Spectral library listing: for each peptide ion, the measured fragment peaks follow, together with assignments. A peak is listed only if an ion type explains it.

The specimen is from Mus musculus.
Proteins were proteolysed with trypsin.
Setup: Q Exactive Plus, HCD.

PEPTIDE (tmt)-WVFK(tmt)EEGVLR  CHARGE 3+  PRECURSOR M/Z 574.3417
[
#1 (112.087 84) immonium R-NH3
#2 (120.081 315) immonium F
#3 (158.092 204) y_1-NH3
#4 (159.091 43) immonium W
#5 (175.118 922) y_1
#6 (230.169 999) intact tag
#7 (271.175 141) y_2-NH3
#8 (388.253 85) a_1
#9 (416.248 254) b_1
#10 (444.291 202) y_4
#11 (510.326 70) b_4 2+
#12 (515.316 155) b_2
#13 (530.320 35) y_7 2+
#14 (568.337 37) prec-H2O 3+
#15 (603.854 82) y_8 2+
#16 (639.367 125) b_6 2+
#17 (653.388 163) y_9 2+
#18 (653.887 177) y_9 2+ 13C
#19 (662.386 51) b_3
#20 (667.877 323) b_7 2+
#21 (668.378 374) b_7 2+ 13C
#22 (702.376 54) y_6
#23 (717.413 144) b_8 2+
#24 (717.912 163) b_8 2+ 13C
]
Confidence in the match: 99%

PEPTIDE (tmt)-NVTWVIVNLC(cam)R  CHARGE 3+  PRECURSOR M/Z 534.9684
[
#1 (133.042 54) immonium C(cam)
#2 (158.092 89) y_1-NH3
#3 (159.091 818) immonium W
#4 (175.118 357) y_1
#5 (185.164 283) VI-CO internal
#6 (200.139 94) NL-CO internal
#7 (213.158 122) VI internal
#8 (214.118 145) VN internal
#9 (228.133 63) NL internal
#10 (230.169 278) intact tag
#11 (274.121 31) LC(cam) internal
#12 (316.217 28) a_1
#13 (318.122 273) y_2-NH3
#14 (327.201 124) IVN internal
#15 (335.148 156) y_2
#16 (344.211 392) b_1
#17 (388.163 30) NLC(cam) internal
#18 (415.285 187) a_2
#19 (431.205 69) y_3-NH3
#20 (443.280 430) b_2
#21 (448.233 174) y_3
#22 (516.333 66) a_3
#23 (526.316 326) b_3-H2O
#24 (544.327 999) b_3
#25 (545.250 141) y_4-NH3
#26 (562.274 515) y_4
#27 (644.316 57) y_5-NH3
#28 (661.342 739) y_5
#29 (702.411 216) a_4
#30 (712.395 179) b_4-H2O
#31 (730.406 688) b_4
#32 (774.425 542) y_6
#33 (829.472 403) b_5
#34 (873.490 119) y_7
#35 (942.552 32) b_6
]
Confidence in the match: 99%

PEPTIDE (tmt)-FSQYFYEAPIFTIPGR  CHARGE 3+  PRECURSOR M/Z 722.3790
[
#1 (101.071 28) immonium Q
#2 (102.055 52) immonium E
#3 (120.081 607) immonium F
#4 (136.076 999) immonium Y
#5 (155.082 35) PG internal
#6 (158.092 36) y_1-NH3
#7 (169.097 29) AP internal
#8 (175.119 158) y_1
#9 (183.149 319) PI-CO internal
#10 (211.144 164) PI internal
#11 (230.170 224) intact tag
#12 (249.123 25) FT internal
#13 (265.118 41) YE-CO internal
#14 (283.144 68) YF-CO internal
#15 (293.113 119) YE internal
#16 (311.138 44) YF internal
#17 (312.166 179) y_3-NH3
#18 (329.193 255) y_3
#19 (358.211 50) PIF internal
#20 (377.239 65) b_1
#21 (442.277 53) y_4
#22 (459.261 42) PIFT internal
#23 (464.270 61) b_2
#24 (543.325 129) y_5
#25 (564.336 44) a_3
#26 (574.318 35) b_3-H2O
#27 (592.329 342) b_3
#28 (690.393 261) y_6
#29 (727.397 105) a_4
#30 (755.391 469) b_4
#31 (803.477 67) y_7
#32 (874.464 70) a_5
#33 (900.529 331) y_8
#34 (902.460 316) b_5
#35 (971.566 62) y_9
#36 (1065.520 74) b_6
#37 (1100.612 36) y_10
#38 (1194.564 61) b_7
#39 (1265.596 37) b_8
]
Confidence in the match: 99%

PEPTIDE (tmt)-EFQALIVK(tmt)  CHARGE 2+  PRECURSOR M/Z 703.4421
[
#1 (102.055 24) immonium E
#2 (120.081 207) immonium F
#3 (230.170 999) intact tag
#4 (276.133 70) FQ internal
#5 (331.217 214) a_1
#6 (347.170 65) FQA internal
#7 (359.212 430) b_1
#8 (376.274 623) y_1
#9 (475.343 293) y_2
#10 (478.284 83) a_2
#11 (506.280 202) b_2
#12 (588.427 215) y_3
#13 (606.343 90) a_3
#14 (634.337 356) b_3
#15 (677.380 77) a_4
#16 (694.438 42) prec-H2O 2+
#17 (694.934 46) prec-NH3 2+
#18 (701.509 139) y_4
#19 (705.374 373) b_4
#20 (772.544 122) y_5
#21 (790.460 57) a_5
#22 (818.458 318) b_5
#23 (900.605 52) y_6
#24 (903.545 30) a_6
#25 (931.541 192) b_6
#26 (1030.609 88) b_7
#27 (1047.676 81) y_7
]
Confidence in the match: 99%

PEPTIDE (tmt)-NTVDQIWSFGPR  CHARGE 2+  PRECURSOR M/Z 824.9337
[
#1 (112.087 50) immonium R-NH3
#2 (120.081 177) immonium F
#3 (158.092 86) y_1-NH3
#4 (159.091 255) immonium W
#5 (175.118 248) y_1
#6 (230.169 999) intact tag
#7 (255.144 183) y_2-NH3
#8 (272.171 57) y_2
#9 (312.166 179) y_3-NH3
#10 (316.217 95) a_1
#11 (329.193 62) y_3
#12 (344.212 228) b_1
#13 (417.265 86) a_2
#14 (445.259 159) b_2
#15 (459.233 56) y_4-NH3
#16 (544.328 91) b_3
#17 (563.291 46) y_5
#18 (659.354 340) b_4
#19 (749.370 58) y_6
#20 (787.412 159) b_5
#21 (900.495 116) b_6
#22 (990.511 147) y_8
#23 (1105.533 47) y_9
]
Confidence in the match: 99%

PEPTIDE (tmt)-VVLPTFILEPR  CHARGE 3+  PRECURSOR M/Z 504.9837
[
#1 (112.087 27) immonium R-NH3
#2 (120.081 847) immonium F
#3 (158.092 67) y_1-NH3
#4 (171.113 63) PT-CO internal
#5 (175.119 269) y_1
#6 (181.097 83) PT-H2O internal
#7 (199.108 34) PT internal
#8 (199.180 39) IL-CO internal
#9 (227.175 29) IL internal
#10 (230.170 336) intact tag
#11 (254.161 44) y_2-H2O
#12 (255.145 309) y_2-NH3
#13 (272.171 999) y_2
#14 (301.243 130) a_1
#15 (329.238 406) b_1
#16 (400.312 50) a_2
#17 (401.213 97) y_3
#18 (428.307 778) b_2
#19 (513.395 61) a_3
#20 (514.298 392) y_4
#21 (541.391 765) b_3
#22 (627.382 208) y_5
#23 (711.494 30) a_5
#24 (721.479 139) b_5-H2O
#25 (739.490 129) b_5
#26 (774.450 105) y_6
#27 (858.562 29) a_6
#28 (868.545 28) b_6-H2O
#29 (875.494 46) y_7
#30 (886.558 30) b_6
]
Confidence in the match: 99%